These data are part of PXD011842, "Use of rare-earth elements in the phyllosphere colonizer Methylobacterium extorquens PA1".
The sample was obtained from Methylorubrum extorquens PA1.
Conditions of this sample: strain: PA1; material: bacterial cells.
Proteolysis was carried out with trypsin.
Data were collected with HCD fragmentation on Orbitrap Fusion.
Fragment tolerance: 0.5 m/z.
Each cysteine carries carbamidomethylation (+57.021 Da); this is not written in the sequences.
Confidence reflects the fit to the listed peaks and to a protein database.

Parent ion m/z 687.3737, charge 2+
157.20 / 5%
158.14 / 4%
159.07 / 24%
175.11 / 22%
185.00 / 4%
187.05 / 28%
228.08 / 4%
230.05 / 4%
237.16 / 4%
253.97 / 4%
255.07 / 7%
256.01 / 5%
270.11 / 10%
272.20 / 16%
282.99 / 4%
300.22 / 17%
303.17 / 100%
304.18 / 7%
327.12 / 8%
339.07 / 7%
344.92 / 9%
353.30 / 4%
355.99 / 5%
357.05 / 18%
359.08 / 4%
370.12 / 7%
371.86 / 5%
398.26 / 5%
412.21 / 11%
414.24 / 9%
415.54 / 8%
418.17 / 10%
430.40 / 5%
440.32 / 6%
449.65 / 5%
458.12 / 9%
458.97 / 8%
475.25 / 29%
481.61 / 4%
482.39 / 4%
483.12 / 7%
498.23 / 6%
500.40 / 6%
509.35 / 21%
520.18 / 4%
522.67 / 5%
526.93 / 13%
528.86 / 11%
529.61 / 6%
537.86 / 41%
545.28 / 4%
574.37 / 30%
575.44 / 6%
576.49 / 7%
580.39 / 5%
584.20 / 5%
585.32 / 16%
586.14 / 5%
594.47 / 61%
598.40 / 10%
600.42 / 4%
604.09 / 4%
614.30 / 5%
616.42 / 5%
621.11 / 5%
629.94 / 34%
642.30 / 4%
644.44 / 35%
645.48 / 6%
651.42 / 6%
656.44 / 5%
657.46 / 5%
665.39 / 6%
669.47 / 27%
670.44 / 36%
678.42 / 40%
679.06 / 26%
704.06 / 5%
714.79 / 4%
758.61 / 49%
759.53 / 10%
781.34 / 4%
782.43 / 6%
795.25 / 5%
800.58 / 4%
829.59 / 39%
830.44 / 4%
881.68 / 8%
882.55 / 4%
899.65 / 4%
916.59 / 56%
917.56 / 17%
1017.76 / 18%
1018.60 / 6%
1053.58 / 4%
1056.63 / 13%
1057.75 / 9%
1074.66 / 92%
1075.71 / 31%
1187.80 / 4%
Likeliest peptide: DAIGTSAALVGDKR
Estimated probability: 99%
Precursor error: +1.3 ppm
Explained intensity: 71%
Bond coverage: 12 of 13
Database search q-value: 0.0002
Protein match: Delta-aminolevulinic acid dehydratase (hemB, A0AAX3WFN2)
Fragment ions: 157.20 y1-H2O, 159.07 a2, 175.11 y1, 187.05 b2, 272.20 a3, 300.22 b3, 303.17 y2, 339.07 b4-H2O, 357.05 b4, 418.17 y3, 430.40 a5, 440.32 b5-H2O, 458.12 b5, 475.25 y4, 509.35 y10++, 528.86 y11-H2O++, 537.86 y11++, 545.28 b6, 574.37 y5, 575.44 y5 isotope, 594.47 y12++, 598.40 b7-H2O, 616.42 b7, 629.94 y13++, 669.47 y6-H2O or b8-H2O, 678.42 p-H2O++, 758.61 y7, 759.53 y7 isotope, 782.43 b9-H2O, 800.58 b9, 829.59 y8, 830.44 y8 isotope, 881.68 b10-H2O, 882.55 b10-H2O isotope, 916.59 y9, 917.56 y9 isotope, 1017.76 y10, 1018.60 y10 isotope, 1053.58 b12-H2O, 1056.63 y11-H2O, 1057.75 y11-H2O isotope, 1074.66 y11, 1075.71 y11 isotope, 1187.80 y12